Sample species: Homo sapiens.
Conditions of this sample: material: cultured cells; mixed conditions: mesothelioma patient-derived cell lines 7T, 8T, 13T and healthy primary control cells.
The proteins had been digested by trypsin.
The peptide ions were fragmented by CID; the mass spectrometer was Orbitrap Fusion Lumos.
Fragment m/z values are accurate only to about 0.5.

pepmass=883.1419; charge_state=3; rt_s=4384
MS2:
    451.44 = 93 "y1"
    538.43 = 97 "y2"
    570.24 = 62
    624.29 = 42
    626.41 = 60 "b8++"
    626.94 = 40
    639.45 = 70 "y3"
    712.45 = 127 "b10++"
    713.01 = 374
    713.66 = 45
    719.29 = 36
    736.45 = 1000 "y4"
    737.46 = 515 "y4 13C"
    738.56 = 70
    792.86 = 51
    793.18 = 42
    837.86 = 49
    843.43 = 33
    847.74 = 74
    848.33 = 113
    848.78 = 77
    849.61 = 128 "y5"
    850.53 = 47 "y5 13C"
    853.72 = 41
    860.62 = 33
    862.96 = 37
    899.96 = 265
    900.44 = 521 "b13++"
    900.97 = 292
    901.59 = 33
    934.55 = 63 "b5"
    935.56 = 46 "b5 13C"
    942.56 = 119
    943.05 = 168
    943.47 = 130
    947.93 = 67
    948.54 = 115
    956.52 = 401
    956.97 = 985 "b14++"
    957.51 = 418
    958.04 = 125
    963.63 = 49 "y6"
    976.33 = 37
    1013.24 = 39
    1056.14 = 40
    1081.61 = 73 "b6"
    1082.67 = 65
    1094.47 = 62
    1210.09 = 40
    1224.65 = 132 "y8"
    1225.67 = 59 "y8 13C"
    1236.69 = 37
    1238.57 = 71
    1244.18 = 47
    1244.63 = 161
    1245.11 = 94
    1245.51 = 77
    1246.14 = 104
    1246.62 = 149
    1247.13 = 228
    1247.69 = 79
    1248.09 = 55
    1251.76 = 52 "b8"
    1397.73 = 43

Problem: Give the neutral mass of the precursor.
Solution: 2646.404 Da, from (m/z − 1.00728) × 3.

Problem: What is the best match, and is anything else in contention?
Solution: [TMTpro]-RYPNVFGIGDC[Carbamidomethyl]TNLPTSK[TMTpro]
Est. probability: 99%

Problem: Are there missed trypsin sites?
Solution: 1; cleavage was missed after R1.